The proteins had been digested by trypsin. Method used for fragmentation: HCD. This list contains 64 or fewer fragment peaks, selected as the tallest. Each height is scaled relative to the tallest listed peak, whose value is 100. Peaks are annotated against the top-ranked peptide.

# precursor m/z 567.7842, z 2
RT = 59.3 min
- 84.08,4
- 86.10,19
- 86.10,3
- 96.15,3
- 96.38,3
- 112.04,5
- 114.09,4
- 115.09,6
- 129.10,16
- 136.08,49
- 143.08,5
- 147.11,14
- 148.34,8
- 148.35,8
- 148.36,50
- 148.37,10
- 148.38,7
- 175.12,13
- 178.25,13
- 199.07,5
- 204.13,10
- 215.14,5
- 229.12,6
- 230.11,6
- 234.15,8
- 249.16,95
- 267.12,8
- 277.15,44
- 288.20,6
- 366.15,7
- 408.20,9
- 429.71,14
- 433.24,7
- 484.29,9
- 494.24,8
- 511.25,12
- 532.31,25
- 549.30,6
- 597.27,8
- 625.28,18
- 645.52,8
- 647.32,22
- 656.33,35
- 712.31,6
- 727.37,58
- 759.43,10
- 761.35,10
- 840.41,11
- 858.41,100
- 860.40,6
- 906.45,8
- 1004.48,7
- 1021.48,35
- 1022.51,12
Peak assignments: imm. K-17 84.08 | imm. L/I 86.10 | y1-18 129.10 | imm. Y 136.08 | y1 147.11 | y2 234.15 | a2 249.16 | b2 277.15 | internal YMA 366.15 | b3 408.20 | y8^2 429.71 | y4 484.29 | y9^2 511.25 | y6 656.33 | y7 727.37 | y8-18 840.41 | y8 858.41 | y9 1021.48
Peptide call: LYMAGDHISK - 0.99
Formula: C50H79N13O15S; Calculated monoisotopic mass: 1133.5539 Da; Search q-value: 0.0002; Observed mass: 1133.554 Da; Stretches of unproven order: G5-D6, H7-I8